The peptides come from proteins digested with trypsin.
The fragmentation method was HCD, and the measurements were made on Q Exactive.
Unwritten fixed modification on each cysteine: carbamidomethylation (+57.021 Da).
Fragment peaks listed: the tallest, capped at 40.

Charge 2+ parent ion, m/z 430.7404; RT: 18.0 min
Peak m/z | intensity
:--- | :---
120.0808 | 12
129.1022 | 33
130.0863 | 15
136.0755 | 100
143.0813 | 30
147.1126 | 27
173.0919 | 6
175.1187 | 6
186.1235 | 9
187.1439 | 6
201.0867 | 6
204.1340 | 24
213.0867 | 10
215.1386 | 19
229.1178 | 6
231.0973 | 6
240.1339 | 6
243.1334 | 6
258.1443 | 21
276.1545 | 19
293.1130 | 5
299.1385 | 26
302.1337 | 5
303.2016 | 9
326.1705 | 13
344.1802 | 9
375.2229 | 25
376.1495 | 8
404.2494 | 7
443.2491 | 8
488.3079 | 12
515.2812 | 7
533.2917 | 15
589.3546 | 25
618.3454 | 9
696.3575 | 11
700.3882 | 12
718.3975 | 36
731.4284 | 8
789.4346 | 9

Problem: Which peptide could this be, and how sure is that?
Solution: AAETLVEK (confidence 99%)

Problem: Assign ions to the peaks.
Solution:
| m/z | ion |
|---|---|
| 129.1022 | y1-H2O |
| 130.0863 | y1-NH3 |
| 143.0813 | b2 |
| 147.1126 | y1 |
| 258.1443 | y2-H2O |
| 276.1545 | y2 |
| 302.1337 | int(AET) |
| 326.1705 | int(ETL-H2O) |
| 344.1802 | int(ETL) |
| 375.2229 | y3 |
| 443.2491 | int(ETLV) |
| 488.3079 | y4 |
| 589.3546 | y5 |
| 696.3575 | b7-H2O |
| 700.3882 | y6-H2O |
| 718.3975 | y6 |
| 789.4346 | y7 |

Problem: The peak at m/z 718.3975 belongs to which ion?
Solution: Ion y6 is the peak at m/z 718.3975: the last 6 residues (ETLVEK), charge 1+.